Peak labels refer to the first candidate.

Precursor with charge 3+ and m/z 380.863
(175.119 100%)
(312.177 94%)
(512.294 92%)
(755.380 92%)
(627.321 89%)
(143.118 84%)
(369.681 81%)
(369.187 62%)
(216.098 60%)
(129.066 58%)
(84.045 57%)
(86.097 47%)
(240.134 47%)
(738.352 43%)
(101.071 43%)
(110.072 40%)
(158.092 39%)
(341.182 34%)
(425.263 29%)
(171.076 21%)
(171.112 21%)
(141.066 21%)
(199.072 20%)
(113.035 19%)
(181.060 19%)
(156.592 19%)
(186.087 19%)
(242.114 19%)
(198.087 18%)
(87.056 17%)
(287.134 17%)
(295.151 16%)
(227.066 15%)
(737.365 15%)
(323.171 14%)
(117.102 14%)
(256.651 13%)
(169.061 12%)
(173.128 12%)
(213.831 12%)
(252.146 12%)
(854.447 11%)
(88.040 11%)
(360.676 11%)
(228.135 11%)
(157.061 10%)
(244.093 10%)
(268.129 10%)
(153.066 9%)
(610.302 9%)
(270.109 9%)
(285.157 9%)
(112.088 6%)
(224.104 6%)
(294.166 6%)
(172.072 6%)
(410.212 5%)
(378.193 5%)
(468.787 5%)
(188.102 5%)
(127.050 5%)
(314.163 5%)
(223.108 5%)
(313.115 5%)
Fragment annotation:
84.045: immonium E-H2O
86.097: immonium L/I
87.056: immonium N
110.072: immonium H
112.088: immonium R-NH3
141.066: b2-H2O
156.592: y2++
158.092: y1-NH3
175.119: y1
216.098: internal EN-CO
228.135: internal NL
244.093: internal EN
256.651: y4++
294.166: y2-H2O
295.151: y2-NH3
312.177: y2
369.187: y6-H2O++
369.681: y6-NH3++
378.193: y6++
425.263: y3
512.294: y4
737.365: y6-H2O
738.352: y6-NH3
755.380: y6
Peptide: ASNLENSIHR, 0.95
Modifications: none; Calculated monoisotopic mass: 1139.5683 Da; Explained intensity: 56%; Backbone bonds with an ion: 5 of 9; Organism: Dreissena polymorpha; Order taken from the database: A1-L4, E5-N6

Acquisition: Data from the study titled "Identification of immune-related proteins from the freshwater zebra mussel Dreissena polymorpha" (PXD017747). Taxonomy: Dreissena polymorpha. Peptides were generated by digestion with trypsin. The spectra were recorded on Q Exactive HF.